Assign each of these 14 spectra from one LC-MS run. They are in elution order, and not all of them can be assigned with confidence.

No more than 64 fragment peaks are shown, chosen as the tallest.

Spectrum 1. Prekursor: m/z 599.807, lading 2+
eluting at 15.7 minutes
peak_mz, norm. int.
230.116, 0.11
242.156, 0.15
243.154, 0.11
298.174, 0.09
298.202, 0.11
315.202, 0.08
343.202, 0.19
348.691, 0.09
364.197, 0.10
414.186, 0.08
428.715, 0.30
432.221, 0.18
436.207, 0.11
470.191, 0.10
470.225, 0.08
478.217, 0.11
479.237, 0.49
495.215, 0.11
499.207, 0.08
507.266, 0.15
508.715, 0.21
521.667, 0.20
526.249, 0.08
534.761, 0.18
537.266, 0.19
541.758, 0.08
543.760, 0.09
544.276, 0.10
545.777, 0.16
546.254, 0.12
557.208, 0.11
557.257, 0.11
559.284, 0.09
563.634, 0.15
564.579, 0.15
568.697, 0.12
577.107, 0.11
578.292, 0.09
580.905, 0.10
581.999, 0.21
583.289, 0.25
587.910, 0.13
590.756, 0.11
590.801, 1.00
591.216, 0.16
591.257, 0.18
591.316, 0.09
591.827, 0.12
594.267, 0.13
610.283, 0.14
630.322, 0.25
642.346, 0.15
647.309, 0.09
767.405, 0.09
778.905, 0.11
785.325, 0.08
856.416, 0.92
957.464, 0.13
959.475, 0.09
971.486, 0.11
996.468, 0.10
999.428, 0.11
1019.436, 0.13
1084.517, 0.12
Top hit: LQTPEPTQQ[+0.9840]R
ID confidence: very low
Next best: LQTPEPTQ[+0.9840]QR - very low
Positional isomers that this scan does not fully resolve.
Peaks accounted for (first sequence): {"315.202": "a3", "343.202": "b3", "428.715": "y7^2+", "432.221": "y3", "470.225": "y8-H2O^2+", "479.237": "y8^2+", "534.761": "y9-NH3^2+", "590.801": "precursor-H2O^2+", "630.322": "y5", "767.405": "b7", "856.416": "y7", "957.464": "y8"}

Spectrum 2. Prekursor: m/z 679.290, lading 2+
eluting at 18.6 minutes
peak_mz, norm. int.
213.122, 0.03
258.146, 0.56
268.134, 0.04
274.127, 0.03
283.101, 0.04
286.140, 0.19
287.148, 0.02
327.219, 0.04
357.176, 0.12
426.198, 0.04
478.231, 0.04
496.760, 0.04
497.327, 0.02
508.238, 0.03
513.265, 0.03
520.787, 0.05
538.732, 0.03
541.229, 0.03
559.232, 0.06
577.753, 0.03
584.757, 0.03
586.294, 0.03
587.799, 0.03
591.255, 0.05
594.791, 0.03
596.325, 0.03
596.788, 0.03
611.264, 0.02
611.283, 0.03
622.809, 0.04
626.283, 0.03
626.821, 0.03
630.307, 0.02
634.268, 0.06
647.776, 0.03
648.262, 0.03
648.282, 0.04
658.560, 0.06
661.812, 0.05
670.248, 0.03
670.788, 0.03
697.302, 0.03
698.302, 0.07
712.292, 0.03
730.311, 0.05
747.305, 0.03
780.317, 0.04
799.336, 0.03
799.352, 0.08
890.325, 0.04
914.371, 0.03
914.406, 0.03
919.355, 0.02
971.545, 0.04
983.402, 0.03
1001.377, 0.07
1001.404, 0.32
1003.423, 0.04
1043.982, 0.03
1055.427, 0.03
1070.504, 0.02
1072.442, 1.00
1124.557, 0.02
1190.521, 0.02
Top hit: [+57.0215]-DIASDTSGDYEK
ID confidence: medium
Next best: D[+57.0215]IASDTSGDYEK - very low
Positional isomers that this scan does not fully resolve.
Peaks accounted for (first sequence): {"258.146": "a2", "268.134": "b2-H2O", "286.140": "b2", "357.176": "b3", "426.198": "b4-H2O", "541.229": "b5-H2O", "559.232": "b5", "584.757": "y11-NH3^2+", "611.264": "y5", "670.788": "precursor-NH3^2+", "698.302": "y6", "747.305": "b7", "799.352": "y7", "914.371": "y8", "919.355": "b9", "983.402": "y9-H2O", "1001.404": "y9", "1055.427": "y10-NH3", "1072.442": "y10"}

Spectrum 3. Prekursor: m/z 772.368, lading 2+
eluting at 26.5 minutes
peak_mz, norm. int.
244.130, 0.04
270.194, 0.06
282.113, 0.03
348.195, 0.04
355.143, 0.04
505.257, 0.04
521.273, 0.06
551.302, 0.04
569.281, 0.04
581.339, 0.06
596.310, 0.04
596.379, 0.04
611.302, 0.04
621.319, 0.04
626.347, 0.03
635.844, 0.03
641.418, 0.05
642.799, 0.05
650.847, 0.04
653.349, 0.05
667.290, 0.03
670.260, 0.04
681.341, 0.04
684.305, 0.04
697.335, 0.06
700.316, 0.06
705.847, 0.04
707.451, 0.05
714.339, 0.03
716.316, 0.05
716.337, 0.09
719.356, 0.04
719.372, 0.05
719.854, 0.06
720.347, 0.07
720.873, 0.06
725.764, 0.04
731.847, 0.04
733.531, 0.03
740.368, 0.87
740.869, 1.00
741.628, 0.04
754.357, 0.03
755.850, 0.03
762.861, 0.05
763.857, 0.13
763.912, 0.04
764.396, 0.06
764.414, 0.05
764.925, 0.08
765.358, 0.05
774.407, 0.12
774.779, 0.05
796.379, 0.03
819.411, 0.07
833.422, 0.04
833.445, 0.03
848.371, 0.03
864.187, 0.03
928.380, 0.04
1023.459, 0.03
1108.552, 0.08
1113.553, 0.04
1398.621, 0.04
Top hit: IRYYTYM[+31.9898]IM[+15.9949]NK
ID confidence: low
Peaks accounted for: {"244.130": "y2-NH3", "270.194": "b2", "521.273": "y4", "596.310": "b4", "667.290": "y5-NH3", "684.305": "y5", "740.368": "precursor-CH4SO^2+", "740.869": "precursor-CH4SO^2+ isotope", "763.857": "precursor-NH3^2+", "1023.459": "b7"}

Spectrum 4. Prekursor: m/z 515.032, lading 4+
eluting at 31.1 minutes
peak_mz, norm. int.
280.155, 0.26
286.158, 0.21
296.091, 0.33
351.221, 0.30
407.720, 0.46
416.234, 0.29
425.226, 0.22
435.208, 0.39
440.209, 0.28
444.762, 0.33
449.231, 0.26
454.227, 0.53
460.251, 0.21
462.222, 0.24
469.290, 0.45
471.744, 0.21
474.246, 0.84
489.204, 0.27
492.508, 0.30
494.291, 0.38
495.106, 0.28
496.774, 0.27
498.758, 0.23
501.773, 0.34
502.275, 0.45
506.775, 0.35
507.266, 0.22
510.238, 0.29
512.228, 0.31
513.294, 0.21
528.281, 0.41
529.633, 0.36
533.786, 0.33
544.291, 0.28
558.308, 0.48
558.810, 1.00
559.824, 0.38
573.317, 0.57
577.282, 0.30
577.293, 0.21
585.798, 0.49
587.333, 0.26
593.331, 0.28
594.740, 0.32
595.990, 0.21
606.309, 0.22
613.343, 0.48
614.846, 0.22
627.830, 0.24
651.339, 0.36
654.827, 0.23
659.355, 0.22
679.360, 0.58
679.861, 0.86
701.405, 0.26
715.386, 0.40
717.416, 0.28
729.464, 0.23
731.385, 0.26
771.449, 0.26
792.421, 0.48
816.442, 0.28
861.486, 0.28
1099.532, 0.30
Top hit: GYKHTLNQIDSVKVW[+15.9949]PR
ID confidence: medium
Next best: GYKHTLNQIDSVKVWP[+15.9949]R - very low
Positional isomers that this scan does not fully resolve.
Peaks accounted for (first sequence): {"407.720": "b7^2+", "471.744": "b8^2+", "474.246": "y3", "501.773": "y8^2+", "528.281": "b9^2+", "558.308": "y9^2+", "573.317": "y4", "577.282": "b10-NH3^2+", "585.798": "b10^2+", "595.990": "b15^3+", "613.343": "y10-H2O^2+", "679.360": "y11^2+", "679.861": "y11^2+ isotope", "701.405": "y5", "792.421": "b14^2+"}

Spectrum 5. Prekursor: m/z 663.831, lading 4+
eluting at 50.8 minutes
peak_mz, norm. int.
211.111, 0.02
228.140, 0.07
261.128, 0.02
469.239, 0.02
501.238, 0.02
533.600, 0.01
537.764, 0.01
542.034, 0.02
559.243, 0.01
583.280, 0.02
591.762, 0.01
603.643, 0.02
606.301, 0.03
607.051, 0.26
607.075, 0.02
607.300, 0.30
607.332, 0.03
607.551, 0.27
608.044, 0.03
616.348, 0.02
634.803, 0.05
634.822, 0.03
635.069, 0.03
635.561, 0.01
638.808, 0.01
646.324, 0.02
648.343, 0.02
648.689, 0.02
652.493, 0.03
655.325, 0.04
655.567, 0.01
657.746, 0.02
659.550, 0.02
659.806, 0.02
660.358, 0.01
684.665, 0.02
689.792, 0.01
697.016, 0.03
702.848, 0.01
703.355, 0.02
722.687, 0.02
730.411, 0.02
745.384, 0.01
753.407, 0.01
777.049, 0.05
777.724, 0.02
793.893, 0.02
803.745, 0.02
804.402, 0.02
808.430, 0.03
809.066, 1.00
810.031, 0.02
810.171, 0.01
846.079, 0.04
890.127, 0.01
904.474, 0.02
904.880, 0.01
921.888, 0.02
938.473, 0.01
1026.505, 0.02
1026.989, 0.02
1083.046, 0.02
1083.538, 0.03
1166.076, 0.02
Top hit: VQPYLDEFQKKW[+15.9949]HEEVEIYR
ID confidence: fairly high
Peaks accounted for: {"211.111": "b2-NH3", "228.140": "b2", "469.239": "y7^2+", "537.764": "y8^2+", "638.808": "y9^2+", "646.324": "y14^3+", "684.665": "y15^3+", "702.848": "y10^2+", "703.355": "y10^2+ isotope", "808.430": "y6", "809.066": "y18^3+", "904.474": "y13^2+", "1026.505": "y15^2+", "1083.046": "y16^2+"}

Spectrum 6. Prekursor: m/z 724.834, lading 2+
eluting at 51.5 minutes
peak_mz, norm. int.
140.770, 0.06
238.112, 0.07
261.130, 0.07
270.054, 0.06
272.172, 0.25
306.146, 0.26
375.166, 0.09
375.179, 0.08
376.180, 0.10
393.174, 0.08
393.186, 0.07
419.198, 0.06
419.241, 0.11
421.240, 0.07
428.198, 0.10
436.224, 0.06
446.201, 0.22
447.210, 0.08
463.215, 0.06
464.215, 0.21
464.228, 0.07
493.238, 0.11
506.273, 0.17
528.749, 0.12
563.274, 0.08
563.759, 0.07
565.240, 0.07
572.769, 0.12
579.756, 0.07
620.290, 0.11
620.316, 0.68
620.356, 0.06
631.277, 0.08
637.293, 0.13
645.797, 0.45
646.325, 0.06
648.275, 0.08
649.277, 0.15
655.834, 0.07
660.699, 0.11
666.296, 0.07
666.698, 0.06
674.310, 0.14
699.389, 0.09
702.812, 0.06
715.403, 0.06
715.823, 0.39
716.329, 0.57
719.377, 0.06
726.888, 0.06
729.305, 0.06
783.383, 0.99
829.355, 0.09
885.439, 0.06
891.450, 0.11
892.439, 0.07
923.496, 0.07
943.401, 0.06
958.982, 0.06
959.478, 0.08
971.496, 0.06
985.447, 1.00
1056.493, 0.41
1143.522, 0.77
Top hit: TGFSAW[+15.9949]YNSFPR
ID confidence: fairly high
Peaks accounted for: {"272.172": "y2", "306.146": "b3", "375.166": "b4-H2O", "393.174": "b4", "419.241": "y3", "446.201": "b5-H2O", "464.215": "b5", "493.238": "y7^2+", "506.273": "y4", "528.749": "y8^2+", "563.759": "y9-NH3^2+", "620.316": "y5", "637.293": "y10-NH3^2+", "645.797": "y10^2+", "648.275": "b6-H2O", "666.296": "b6", "674.310": "y11^2+", "715.823": "precursor-H2O^2+", "716.329": "precursor-NH3^2+", "783.383": "y6", "829.355": "b7", "943.401": "b8", "985.447": "y7", "1056.493": "y8", "1143.522": "y9"}

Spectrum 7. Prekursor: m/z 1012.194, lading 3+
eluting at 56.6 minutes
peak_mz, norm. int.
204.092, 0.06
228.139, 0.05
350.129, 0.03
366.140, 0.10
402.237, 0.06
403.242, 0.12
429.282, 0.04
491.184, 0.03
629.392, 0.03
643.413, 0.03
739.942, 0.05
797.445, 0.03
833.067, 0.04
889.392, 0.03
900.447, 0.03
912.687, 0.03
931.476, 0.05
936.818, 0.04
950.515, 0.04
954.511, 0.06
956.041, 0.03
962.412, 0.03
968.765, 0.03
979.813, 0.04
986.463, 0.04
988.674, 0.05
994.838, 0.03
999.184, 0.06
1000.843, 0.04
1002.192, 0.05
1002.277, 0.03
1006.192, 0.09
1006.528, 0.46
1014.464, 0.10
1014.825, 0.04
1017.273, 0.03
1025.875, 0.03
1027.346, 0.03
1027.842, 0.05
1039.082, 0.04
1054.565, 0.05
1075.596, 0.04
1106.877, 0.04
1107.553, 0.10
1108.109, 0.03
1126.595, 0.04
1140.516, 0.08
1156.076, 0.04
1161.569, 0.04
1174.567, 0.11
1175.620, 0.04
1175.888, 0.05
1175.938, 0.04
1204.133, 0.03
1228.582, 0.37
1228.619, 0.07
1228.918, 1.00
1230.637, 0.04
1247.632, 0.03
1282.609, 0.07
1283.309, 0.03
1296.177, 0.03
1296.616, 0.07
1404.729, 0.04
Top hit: QVLSNENTQLNSNN[+0.9840]GYLSTVTIKIPASK
ID confidence: very low
Next best: QVLSNENTQLNSN[+0.9840]NGYLSTVTIKIPASK - very low; QVLSNENTQLN[+0.9840]SNNGYLSTVTIKIPASK - very low
Positional isomers that this scan does not fully resolve.
Peaks accounted for (first sequence): {"402.237": "y4", "429.282": "y8^2+", "629.392": "y12^2+", "643.413": "y6", "954.511": "y18^2+", "1006.192": "precursor-H2O^3+", "1006.528": "precursor-NH3^3+"}

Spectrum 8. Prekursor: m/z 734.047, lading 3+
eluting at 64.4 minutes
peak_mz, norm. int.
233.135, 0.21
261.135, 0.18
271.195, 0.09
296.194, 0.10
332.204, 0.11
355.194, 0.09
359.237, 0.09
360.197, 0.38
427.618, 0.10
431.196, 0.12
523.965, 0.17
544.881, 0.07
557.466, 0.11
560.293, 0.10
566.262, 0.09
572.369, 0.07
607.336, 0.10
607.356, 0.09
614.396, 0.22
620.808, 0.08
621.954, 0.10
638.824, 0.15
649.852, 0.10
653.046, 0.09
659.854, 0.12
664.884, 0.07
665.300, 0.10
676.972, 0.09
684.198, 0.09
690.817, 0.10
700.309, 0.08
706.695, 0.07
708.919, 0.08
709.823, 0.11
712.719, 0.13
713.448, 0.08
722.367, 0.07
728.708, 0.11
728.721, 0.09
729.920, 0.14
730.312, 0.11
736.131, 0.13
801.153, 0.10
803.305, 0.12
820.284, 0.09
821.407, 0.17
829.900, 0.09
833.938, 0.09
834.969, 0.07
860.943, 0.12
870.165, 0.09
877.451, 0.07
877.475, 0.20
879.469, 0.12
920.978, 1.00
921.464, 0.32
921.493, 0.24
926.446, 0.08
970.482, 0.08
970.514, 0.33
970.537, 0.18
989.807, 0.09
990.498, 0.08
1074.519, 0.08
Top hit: M[+15.9949]LVSSEDVLHSW[+15.9949]AVPSLGLK
ID confidence: very low
Peaks accounted for: {"233.135": "a2", "332.204": "a3", "360.197": "b3", "614.396": "y6", "712.719": "precursor-CH4SO^3+", "713.448": "y7", "833.938": "y15^2+", "877.451": "y16^2+", "920.978": "y17^2+", "970.514": "y18^2+", "990.498": "b9"}

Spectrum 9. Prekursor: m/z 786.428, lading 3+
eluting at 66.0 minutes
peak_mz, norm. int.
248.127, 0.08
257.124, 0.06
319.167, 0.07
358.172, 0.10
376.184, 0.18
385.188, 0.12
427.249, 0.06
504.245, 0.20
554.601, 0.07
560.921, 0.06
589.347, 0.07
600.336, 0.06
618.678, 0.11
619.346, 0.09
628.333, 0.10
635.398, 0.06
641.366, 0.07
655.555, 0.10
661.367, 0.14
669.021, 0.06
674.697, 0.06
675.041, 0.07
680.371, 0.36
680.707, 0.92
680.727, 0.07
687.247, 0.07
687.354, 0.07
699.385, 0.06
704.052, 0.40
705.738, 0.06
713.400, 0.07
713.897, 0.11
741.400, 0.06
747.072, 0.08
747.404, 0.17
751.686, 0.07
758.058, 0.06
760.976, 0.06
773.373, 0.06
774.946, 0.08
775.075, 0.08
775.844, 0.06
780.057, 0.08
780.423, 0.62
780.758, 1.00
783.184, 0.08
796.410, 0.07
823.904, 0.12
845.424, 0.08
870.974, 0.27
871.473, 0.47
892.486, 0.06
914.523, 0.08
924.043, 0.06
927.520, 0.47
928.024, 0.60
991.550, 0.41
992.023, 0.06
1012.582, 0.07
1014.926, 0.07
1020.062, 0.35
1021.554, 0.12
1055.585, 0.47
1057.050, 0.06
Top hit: IGYPKPALLHSTFFPALQGAQT
ID confidence: fairly high
Peaks accounted for: {"248.127": "y2", "257.124": "int. QGA", "319.167": "y3", "358.172": "y4-H2O", "376.184": "y4", "385.188": "int. QGAQ", "504.245": "y5", "589.347": "b11^2+", "713.400": "b13^2+", "713.897": "b13^2+ isotope", "780.423": "precursor-H2O^3+", "780.758": "precursor-NH3^3+", "870.974": "b16^2+", "871.473": "b16^2+ isotope", "927.520": "b17^2+", "928.024": "b17^2+ isotope", "991.550": "b18^2+", "1020.062": "b19^2+", "1055.585": "b20^2+"}

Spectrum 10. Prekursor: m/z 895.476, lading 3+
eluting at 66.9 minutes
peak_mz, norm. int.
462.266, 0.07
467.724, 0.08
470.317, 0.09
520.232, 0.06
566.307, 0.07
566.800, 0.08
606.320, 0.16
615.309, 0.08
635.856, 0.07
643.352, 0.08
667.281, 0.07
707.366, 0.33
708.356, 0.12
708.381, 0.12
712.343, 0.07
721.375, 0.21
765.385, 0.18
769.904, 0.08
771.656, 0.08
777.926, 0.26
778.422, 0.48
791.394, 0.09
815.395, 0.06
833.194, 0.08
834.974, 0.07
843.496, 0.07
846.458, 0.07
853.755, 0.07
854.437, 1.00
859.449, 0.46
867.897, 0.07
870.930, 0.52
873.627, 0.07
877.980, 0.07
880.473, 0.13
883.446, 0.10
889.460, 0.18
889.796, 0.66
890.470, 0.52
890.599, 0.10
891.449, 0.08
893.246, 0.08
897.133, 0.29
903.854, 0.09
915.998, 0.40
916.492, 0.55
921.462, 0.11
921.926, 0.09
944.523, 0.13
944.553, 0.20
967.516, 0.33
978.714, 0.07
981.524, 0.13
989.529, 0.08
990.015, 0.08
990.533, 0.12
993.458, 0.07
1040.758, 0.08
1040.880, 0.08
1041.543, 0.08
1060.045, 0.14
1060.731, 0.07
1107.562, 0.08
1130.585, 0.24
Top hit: VTLRPYLTPNNN[+0.9840]GLYIFTGSSTVR
ID confidence: medium
Next best: VTLRPYLTPNN[+0.9840]NGLYIFTGSSTVR - very low; VTLRPYLTPN[+0.9840]NNGLYIFTGSSTVR - very low
Positional isomers that this scan does not fully resolve.
Peaks accounted for (first sequence): {"462.266": "y4", "470.317": "b4", "606.320": "y6", "707.366": "y7", "708.356": "y13^2+", "721.375": "b13^2+", "765.385": "y14^2+", "777.926": "b14^2+", "778.422": "b14^2+ isotope", "843.496": "b7", "854.437": "y8", "859.449": "b15^2+", "870.930": "y16^2+", "889.460": "precursor-H2O^3+", "889.796": "precursor-NH3^3+", "915.998": "b16^2+", "916.492": "b16^2+ isotope", "921.462": "y17^2+", "944.553": "b8", "967.516": "y9", "989.529": "b17^2+", "1060.045": "b19-NH3^2+", "1130.585": "y10"}

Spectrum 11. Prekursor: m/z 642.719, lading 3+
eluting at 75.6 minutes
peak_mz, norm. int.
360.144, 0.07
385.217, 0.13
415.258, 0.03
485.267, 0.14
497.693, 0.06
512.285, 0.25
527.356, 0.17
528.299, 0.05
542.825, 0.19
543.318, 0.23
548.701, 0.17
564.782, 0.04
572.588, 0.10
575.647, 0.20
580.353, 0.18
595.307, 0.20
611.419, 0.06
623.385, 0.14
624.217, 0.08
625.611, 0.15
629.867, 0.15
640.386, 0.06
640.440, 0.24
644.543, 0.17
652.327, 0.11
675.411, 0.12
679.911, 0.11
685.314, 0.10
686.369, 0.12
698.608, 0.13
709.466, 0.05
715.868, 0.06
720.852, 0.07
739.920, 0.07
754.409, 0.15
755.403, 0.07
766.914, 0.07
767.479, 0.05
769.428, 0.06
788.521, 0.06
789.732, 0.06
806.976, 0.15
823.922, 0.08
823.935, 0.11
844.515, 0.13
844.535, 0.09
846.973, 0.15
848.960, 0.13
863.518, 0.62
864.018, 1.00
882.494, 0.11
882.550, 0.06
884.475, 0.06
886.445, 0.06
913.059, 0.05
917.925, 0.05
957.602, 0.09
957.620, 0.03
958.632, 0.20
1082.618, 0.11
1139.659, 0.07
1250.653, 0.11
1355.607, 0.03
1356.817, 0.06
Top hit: TVIEKPVW[+15.9949]LGFLGPIIK
ID confidence: fairly high
Peaks accounted for: {"485.267": "b8^2+", "527.356": "y5", "580.353": "y10^2+", "640.440": "y6", "767.479": "b7", "806.976": "y14^2+", "844.535": "y8", "863.518": "y15^2+", "864.018": "y15^2+ isotope", "913.059": "y16^2+", "957.620": "y9", "1082.618": "b9", "1139.659": "b10"}

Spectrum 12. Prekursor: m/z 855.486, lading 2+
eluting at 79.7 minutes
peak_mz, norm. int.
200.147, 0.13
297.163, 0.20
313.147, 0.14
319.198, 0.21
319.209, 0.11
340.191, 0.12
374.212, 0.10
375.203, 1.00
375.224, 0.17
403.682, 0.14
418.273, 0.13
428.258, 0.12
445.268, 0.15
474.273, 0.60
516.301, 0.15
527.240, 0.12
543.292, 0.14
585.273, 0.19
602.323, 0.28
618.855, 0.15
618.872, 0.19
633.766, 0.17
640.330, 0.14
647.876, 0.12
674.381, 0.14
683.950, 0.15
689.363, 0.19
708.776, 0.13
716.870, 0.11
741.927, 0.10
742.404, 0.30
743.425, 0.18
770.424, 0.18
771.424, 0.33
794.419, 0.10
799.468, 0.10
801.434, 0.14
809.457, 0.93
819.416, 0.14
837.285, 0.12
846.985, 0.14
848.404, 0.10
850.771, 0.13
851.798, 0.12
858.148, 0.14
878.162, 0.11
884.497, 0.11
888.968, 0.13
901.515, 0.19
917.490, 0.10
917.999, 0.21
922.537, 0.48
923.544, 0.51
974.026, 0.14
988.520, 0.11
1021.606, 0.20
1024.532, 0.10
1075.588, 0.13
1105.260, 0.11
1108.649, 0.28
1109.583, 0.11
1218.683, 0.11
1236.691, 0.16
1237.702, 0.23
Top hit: [+57.0215]-GIFVQSVLPFFVATK
ID confidence: medium
Peaks accounted for: {"319.198": "y3", "375.203": "b3", "418.273": "y4", "474.273": "b4", "602.323": "b5", "618.855": "y11^2+", "689.363": "b6", "741.927": "y13^2+", "770.424": "b7-H2O", "809.457": "y7", "846.985": "precursor-NH3^2+", "884.497": "b8-NH3", "901.515": "b8", "922.537": "y8", "923.544": "y8 isotope", "1021.606": "y9", "1108.649": "y10", "1218.683": "y11-H2O", "1236.691": "y11", "1237.702": "y11 isotope"}

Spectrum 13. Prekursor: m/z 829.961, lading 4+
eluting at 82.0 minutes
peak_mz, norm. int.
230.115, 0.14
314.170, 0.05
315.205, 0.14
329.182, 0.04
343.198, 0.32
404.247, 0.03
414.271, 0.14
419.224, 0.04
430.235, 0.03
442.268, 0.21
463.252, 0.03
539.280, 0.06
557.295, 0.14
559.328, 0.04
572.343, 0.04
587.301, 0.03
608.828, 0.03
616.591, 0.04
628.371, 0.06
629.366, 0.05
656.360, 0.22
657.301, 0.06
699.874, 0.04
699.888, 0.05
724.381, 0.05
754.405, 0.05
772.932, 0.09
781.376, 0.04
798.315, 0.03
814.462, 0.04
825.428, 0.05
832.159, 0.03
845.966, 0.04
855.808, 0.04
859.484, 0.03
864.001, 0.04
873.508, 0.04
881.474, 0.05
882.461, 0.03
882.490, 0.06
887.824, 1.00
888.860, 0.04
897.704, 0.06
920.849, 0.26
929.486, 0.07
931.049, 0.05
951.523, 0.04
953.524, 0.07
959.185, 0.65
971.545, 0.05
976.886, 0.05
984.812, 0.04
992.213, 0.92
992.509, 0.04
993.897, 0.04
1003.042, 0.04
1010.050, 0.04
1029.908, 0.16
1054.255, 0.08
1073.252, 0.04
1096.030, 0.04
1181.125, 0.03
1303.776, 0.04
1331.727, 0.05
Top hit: TGAIVDVPVGEELLGRVVDALGNAIDGKGPIGSK
ID confidence: very low
Next best: QLHHAVIPHGKGGRSSVSGIVATVFGATGFLGR with an M+3 precursor - very low
More than one peptide fits the precursor and some of the fragments.
Peaks accounted for (first sequence): {"230.115": "b3", "314.170": "int. VDV", "315.205": "a4", "343.198": "b4", "404.247": "y4", "414.271": "a5", "442.268": "b5", "539.280": "b6-H2O", "557.295": "b6", "628.371": "a7", "656.360": "b7", "887.824": "y27^3+", "920.849": "y28^3+", "951.523": "b19-H2O^2+", "959.185": "y29^3+", "971.545": "y10", "992.213": "y30^3+", "1029.908": "y31^3+"}

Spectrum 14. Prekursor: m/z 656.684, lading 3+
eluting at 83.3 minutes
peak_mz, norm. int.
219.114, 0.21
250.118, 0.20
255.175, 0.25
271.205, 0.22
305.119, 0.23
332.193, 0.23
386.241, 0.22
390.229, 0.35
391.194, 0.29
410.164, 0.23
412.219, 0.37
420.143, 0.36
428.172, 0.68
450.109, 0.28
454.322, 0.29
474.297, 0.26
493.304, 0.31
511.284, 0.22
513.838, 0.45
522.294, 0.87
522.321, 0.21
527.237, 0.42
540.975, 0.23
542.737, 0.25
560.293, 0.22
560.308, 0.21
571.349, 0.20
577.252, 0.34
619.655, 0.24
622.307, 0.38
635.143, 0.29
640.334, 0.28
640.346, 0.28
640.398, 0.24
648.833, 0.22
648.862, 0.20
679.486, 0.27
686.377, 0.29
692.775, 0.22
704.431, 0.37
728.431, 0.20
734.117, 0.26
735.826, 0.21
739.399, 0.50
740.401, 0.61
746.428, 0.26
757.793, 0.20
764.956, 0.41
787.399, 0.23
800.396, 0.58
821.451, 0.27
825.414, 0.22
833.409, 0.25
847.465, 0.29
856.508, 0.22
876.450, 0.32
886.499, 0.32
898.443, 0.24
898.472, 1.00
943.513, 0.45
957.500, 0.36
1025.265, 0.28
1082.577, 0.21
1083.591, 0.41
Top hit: VLDPNTVFALVNYIS[+27.9949]FK
ID confidence: very low
Next best: VLDPNTVFALVNYISFK[+27.9949] - very low
Positional isomers that this scan does not fully resolve.
Peaks accounted for (first sequence): {"391.194": "y3-H2O", "522.294": "y4", "640.334": "b6", "739.399": "b7", "898.472": "y7", "957.500": "b9", "1082.577": "y9"}

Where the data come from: The specimen is from Bos taurus. Experimental condition: material: feces; setting: rewilded free-ranging herd, forest and coastal foraging; extract: microbial cell protein, in-gel tryptic digest. The proteins were cleaved with trypsin. MS used: timsTOF Pro.